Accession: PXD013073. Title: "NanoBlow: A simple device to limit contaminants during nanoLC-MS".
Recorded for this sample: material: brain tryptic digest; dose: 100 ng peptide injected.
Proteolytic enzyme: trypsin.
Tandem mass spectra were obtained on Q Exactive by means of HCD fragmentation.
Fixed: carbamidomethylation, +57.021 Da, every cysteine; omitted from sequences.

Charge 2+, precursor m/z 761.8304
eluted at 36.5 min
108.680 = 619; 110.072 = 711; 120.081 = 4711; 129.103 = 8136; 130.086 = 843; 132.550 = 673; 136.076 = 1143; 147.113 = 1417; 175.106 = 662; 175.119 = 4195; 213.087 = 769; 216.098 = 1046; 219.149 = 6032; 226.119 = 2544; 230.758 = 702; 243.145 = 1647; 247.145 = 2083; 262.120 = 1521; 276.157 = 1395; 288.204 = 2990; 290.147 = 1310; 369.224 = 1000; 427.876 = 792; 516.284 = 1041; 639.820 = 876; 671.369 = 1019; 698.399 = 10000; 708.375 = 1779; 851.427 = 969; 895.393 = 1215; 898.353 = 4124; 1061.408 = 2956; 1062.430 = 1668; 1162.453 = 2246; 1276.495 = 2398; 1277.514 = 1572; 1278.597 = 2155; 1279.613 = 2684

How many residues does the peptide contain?
A total of 12 residues.

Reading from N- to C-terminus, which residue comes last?
Arginine, i.e. R.

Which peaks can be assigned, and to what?
* 175.119 = y1
* 290.147 = y2
* 898.353 = y7
* 1061.408 = y8
* 1162.453 = y9
* 1276.495 = y10
* 247.145 = b2
* 219.149 = a2
* 120.081 = imm. F
* 136.076 = imm. Y

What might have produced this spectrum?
{"VFNTYSNEDYDR": "99%"}